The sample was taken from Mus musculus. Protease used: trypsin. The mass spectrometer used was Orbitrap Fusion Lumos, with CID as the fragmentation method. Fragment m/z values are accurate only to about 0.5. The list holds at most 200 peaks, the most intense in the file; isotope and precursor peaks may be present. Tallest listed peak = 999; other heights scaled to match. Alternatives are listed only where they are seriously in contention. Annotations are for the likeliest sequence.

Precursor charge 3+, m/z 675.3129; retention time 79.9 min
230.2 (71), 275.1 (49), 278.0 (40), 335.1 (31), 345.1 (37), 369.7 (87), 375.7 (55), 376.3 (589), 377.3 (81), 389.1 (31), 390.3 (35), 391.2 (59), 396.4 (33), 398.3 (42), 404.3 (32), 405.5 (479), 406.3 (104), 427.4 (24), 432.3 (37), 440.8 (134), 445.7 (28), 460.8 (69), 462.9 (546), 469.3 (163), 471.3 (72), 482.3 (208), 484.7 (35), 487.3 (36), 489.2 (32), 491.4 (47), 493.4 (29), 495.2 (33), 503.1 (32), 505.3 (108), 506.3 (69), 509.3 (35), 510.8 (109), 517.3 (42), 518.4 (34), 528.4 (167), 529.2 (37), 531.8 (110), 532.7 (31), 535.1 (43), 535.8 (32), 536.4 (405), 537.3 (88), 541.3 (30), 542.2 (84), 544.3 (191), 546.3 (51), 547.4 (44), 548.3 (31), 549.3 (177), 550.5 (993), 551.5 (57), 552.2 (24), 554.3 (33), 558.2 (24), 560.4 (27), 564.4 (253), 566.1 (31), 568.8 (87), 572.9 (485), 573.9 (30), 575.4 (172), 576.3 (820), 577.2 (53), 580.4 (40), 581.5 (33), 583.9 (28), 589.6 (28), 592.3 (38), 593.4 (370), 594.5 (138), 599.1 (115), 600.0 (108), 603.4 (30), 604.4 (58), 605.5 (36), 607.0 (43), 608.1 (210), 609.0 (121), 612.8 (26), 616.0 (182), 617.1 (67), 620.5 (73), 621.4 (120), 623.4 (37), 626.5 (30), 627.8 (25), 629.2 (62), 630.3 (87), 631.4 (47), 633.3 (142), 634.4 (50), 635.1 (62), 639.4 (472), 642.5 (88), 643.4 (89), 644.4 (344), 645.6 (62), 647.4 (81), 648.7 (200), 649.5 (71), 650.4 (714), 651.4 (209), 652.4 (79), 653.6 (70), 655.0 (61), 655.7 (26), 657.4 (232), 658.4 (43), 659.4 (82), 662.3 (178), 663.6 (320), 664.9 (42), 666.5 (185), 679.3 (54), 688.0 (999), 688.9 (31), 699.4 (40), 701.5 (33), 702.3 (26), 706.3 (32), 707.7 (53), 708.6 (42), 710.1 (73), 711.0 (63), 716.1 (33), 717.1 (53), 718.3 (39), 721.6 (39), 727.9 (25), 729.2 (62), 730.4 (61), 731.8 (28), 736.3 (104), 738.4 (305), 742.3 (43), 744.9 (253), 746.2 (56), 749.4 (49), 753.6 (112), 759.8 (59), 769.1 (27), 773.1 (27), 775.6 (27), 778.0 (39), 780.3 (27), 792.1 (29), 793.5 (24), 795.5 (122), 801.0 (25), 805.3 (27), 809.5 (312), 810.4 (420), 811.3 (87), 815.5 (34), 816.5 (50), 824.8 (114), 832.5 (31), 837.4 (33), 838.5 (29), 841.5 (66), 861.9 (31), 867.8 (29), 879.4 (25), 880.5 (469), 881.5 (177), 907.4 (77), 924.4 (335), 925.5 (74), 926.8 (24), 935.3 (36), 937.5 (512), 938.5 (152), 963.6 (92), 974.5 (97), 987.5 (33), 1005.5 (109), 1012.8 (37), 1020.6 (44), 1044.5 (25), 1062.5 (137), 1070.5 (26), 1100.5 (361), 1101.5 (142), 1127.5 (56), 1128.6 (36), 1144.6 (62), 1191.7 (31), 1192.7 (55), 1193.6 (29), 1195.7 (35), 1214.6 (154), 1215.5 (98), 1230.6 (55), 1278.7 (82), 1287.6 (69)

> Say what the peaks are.
688.0 b10²⁺
576.3 y3-NH3
650.4 y4
376.3 y1
462.9 y6²⁺
937.5 b7
572.9 y8²⁺
880.5 b6
810.4 y5
536.4 y2
593.4 y3
1100.5 b8
644.4 b4-H2O
924.4 y6
809.5 b5
744.9 b12²⁺
608.1 b9²⁺ or y9²⁺
651.4 y4 13C
544.3 y7²⁺
662.3 b4
881.5 b6 13C
469.3 b7²⁺
1214.6 b9
938.5 b7 13C
1101.5 b8 13C
594.5 y3 13C
824.8 b13²⁺
537.3 y2 13C
811.3 y5 13C
377.3 y1 13C
925.5 y6 13C
1144.6 y8
577.2 y3-NH3 13C
491.4 b2
390.3 b1

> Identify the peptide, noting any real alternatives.
- [+229.1629]-C[+57.0215]TGNFAGYNC[+57.0215]GGC[+57.0215]K[+229.1629]	firm

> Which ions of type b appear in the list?
b1, b2, b4, b5, b6, b7, b8, b9, b10, b12 and b13.

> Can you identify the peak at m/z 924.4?
That's y6 at m/z 924.4, in other words the last 6 residues (NCGGCK), charge 1+.